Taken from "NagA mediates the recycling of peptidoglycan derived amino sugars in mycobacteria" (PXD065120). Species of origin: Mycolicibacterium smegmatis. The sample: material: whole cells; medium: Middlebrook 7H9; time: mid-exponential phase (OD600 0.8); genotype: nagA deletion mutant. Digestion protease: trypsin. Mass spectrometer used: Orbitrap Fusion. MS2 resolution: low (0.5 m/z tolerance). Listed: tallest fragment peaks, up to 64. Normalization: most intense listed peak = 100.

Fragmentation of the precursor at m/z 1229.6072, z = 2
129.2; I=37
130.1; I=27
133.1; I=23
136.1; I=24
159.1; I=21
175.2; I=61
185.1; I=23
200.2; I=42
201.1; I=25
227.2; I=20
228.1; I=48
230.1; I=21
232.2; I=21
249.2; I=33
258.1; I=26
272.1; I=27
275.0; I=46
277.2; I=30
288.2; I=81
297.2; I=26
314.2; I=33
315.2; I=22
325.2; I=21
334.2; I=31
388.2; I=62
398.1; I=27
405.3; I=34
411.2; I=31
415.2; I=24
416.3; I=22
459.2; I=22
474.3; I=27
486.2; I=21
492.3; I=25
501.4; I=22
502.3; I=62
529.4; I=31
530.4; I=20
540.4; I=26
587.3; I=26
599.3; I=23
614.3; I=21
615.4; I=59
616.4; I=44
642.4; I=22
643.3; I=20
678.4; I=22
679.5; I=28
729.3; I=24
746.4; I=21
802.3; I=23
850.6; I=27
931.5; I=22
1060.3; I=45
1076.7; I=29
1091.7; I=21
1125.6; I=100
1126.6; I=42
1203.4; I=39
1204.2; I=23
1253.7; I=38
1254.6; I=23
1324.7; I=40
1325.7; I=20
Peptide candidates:
  YIGVMADAAEIAGAPPEYVHDLR (prob. 90%)
Modified residues: none
Explained intensity: 30%
Bonds covered: 10 of 22
Source protein: Gamma-glutamylcyclotransferase (MSMEG_1734, A0QT68)
Position in protein: 124-146
Order not shown by the fragments: Y1-I2, V4-I11, G13-A14, Y18-V19, H20-D21
Fragment annotation:
| m/z | ion |
|---|---|
| 175.2 | y1 |
| 249.2 | a2 |
| 277.2 | b2 |
| 288.2 | y2 |
| 334.2 | b3 |
| 415.2 | b4-H2O |
| 540.4 | y4 |
| 802.3 | y6 |
| 931.5 | y7 |
| 1091.7 | y21++ |
| 1125.6 | y9 |
| 1126.6 | y9 M+1 |
| 1253.7 | y11 |
| 1254.6 | y11 M+1 |
| 1324.7 | y12 |
| 1325.7 | y12 M+1 |